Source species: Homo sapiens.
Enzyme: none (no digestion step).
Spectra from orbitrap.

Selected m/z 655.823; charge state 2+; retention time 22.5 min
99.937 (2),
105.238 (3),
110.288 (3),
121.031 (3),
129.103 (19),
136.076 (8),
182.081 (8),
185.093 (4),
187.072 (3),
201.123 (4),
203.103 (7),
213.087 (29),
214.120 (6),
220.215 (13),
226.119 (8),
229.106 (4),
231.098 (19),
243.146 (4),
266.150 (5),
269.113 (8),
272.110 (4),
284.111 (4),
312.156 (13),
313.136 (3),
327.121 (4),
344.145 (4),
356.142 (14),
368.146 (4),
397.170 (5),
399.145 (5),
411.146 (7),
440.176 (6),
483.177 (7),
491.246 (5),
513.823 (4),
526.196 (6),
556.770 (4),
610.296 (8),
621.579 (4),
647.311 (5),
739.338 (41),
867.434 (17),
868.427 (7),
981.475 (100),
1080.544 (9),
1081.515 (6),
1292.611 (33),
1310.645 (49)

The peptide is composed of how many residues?
It has 11 residues.

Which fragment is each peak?
immonium Y 136.076 | y1 182.081 | int. TV 201.123 | a2 203.103 | b2-H2O 213.087 | int. VN 214.120 | b2 231.098 | int. NK 243.146 | y2 269.113 | b3-H2O 312.156 | y8^2 491.246 | b10-NH3^2 556.770 | y5 610.296 | parent-NH3^2 647.311 | y6 739.338 | y7 867.434 | y8 981.475 | y9 1080.544

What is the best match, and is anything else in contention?
ETVNKERANSY
ID confidence: confident, 99%

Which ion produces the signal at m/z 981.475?
Assignment for m/z 981.475: y8, i.e. the last 8 residues (NKERANSY), charge 1+.